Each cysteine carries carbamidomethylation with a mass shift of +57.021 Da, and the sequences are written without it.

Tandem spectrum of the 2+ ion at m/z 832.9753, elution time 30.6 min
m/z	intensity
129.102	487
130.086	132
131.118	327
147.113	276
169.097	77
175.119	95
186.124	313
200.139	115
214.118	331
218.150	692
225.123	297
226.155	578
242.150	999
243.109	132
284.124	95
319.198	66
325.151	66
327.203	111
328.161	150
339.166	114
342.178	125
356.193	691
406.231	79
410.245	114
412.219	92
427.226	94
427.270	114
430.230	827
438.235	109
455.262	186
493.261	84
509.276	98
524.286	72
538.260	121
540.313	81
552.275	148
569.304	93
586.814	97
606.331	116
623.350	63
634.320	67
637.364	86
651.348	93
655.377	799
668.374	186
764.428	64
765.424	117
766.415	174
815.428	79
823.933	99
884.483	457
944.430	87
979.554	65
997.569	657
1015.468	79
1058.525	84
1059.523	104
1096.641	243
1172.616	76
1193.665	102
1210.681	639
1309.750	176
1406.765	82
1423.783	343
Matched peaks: y1 (147.113), y2 (218.150), y4 (430.230), y6 (655.377), y8 (884.483), y9 (997.569), y10 (1096.641), y11 (1210.681), y12 (1309.750), y13 (1423.783), b2 (242.150), b3 (356.193), b4 (455.262), b5 (569.304), b6 (668.374), y1-H2O (129.102), y1-NH3 (130.086), y2-H2O (200.139), y4-H2O (412.219), y5-H2O (540.313), y6-H2O (637.364), y7-H2O (765.424), y7-NH3 (766.415), y9-H2O (979.554), y13-NH3 (1406.765), b2-NH3 (225.123), b3-NH3 (339.166), b4-NH3 (438.235), b5-NH3 (552.275), b6-NH3 (651.348), b7-NH3 (764.428), internal NV-CO (186.124), internal NV (214.118), internal PK (226.155), internal QN (243.109), internal PDA (284.124), internal NVI (327.203), internal NVN (328.161), internal QNV (342.178), internal PKPDA (509.276)
Suggested sequence: LQNVNVITQPKPDAK
How sure: firm, 99%
Modified residues: none | Formula: C73H125N21O23 | Theoretical neutral mass: 1663.9257 Da | Bonds covered: 10 of 14 | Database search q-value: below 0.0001 | Observed mass: 1663.936 Da
Probable co-eluting peptide: LKDRDMGIELSSTAK (2+, m/z 832.44): y3 (319.198), y4 (406.231), y5 (493.261), b9 (1058.525)

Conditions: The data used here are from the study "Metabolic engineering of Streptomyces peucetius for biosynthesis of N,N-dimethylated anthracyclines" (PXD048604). The sample was obtained from Streptomyces peucetius subsp. caesius. enzyme=trypsin. MS/MS on Q Exactive HF, fragmentation by HCD.